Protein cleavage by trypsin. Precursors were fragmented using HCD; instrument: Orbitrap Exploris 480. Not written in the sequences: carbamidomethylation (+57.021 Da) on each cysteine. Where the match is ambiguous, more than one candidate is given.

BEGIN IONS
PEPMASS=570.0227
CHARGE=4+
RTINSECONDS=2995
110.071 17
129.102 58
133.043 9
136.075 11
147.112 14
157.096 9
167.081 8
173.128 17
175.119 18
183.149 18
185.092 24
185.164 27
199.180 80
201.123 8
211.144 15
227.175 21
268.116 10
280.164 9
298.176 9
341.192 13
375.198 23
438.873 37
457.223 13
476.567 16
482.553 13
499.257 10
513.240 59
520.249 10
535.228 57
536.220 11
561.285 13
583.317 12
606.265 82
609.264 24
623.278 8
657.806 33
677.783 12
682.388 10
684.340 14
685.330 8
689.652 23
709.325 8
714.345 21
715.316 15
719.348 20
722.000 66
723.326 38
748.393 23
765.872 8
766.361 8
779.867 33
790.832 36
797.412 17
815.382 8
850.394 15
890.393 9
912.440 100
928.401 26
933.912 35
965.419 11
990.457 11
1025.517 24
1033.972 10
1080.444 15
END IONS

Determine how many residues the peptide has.
It has 20 residues.

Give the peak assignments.
175.119 -> y1 +R | 375.198 -> y3 +AE | 535.228 -> y4 +C | 268.116 -> y4(2+) | 606.265 -> y5 +A | 719.348 -> y6 +L | 850.394 -> y7 +M | 965.419 -> y8 +D | 1080.444 -> y9 +D | 677.783 -> y11(2+) +HH | 790.832 -> y13(2+) +PE | 890.393 -> y15(2+) +AK | 933.912 -> y16(2+) +S | 990.457 -> y17(2+) +I | 1033.972 -> y18(2+) +S | 689.652 -> y18(3+) | 722.000 -> y19(3+) +P | 211.144 -> b2 +IP | 298.176 -> b3 +S | 714.345 -> b13(2+) | 476.567 -> b13(3+) | 779.867 -> b14(2+) +M | 520.249 -> b14(3+) | 280.164 -> b3-H2O | 183.149 -> a2 | 157.096 -> int. PS-CO | 167.081 -> int. PS-H2O | 173.128 -> int. SI-CO | 185.092 -> int. PS | 201.123 -> int. SI | 110.071 -> imm H | 133.043 -> imm C(cam)

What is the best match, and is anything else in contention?
IPSISAKPEHHDDMLACAER
Match probability: 0.99
Another precursor seems to contribute: IIDDVLEHGK (2+, m/z 569.81): 147.112 -> y1 | 227.175 -> b2 | 341.192 -> y3 | 583.317 -> y5 | 682.388 -> y6 | 797.412 -> y7 | 912.440 -> y8